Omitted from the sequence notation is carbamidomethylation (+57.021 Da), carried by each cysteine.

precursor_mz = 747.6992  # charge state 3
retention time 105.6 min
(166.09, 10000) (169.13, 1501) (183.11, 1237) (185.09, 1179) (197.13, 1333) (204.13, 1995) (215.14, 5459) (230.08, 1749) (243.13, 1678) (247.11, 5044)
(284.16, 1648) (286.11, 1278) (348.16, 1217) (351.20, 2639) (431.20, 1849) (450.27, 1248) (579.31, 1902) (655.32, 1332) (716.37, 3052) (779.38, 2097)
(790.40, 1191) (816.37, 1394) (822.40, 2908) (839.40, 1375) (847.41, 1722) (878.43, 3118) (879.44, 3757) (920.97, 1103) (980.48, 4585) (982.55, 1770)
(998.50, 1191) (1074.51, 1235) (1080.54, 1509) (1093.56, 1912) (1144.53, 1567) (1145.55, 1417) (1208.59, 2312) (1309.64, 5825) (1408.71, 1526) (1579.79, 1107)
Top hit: VM[+15.9949]TTVNGNVTDITYHEVFGK - very high, 99%
Modifications: oxidation on M2; Monoisotopic mass: 2240.0783 Da; Precursor error: -1.1 ppm; Matched intensity: 59%; Bond coverage: 15 of 19; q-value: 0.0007; Observed mass: 2240.076 Da; Order not shown by the fragments: V1-M2, T4-V5, G7-N8, G19-K20
Interpreted peaks:
(166.09, 10000)(none) (169.13, 1501)(none) (183.11, 1237)(b2-CH4SO) (185.09, 1179)(none) (197.13, 1333)(int IT-H2O) (204.13, 1995)(y2) (215.14, 5459)(int IT) (230.08, 1749)(none) (243.13, 1678)(none) (247.11, 5044)(b2)
(284.16, 1648)(b3-CH4SO) (286.11, 1278)(int NGN) (348.16, 1217)(b3) (351.20, 2639)(y3) (431.20, 1849)(b4-H2O) (450.27, 1248)(y4) (579.31, 1902)(y5) (655.32, 1332)(y11++) (716.37, 3052)(y6) (779.38, 2097)(none)
(790.40, 1191)(y14++) (816.37, 1394)(none) (822.40, 2908)(none) (839.40, 1375)(none) (847.41, 1722)(y15++) (878.43, 3118)(none) (879.44, 3757)(y7) (920.97, 1103)(none) (980.48, 4585)(y8) (982.55, 1770)(none)
(998.50, 1191)(none) (1074.51, 1235)(none) (1080.54, 1509)(none) (1093.56, 1912)(y9) (1144.53, 1567)(none) (1145.55, 1417)(none) (1208.59, 2312)(y10) (1309.64, 5825)(y11) (1408.71, 1526)(y12) (1579.79, 1107)(none)

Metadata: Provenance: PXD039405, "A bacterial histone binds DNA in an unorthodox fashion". Recorded for this sample: organism: Bdellovibrio bacteriovorus; material: cells; extract: whole cell extract; method: Q Exactive, HCD, 120 min gradient. Enzyme used for proteolysis: trypsin. Dissociation method: HCD.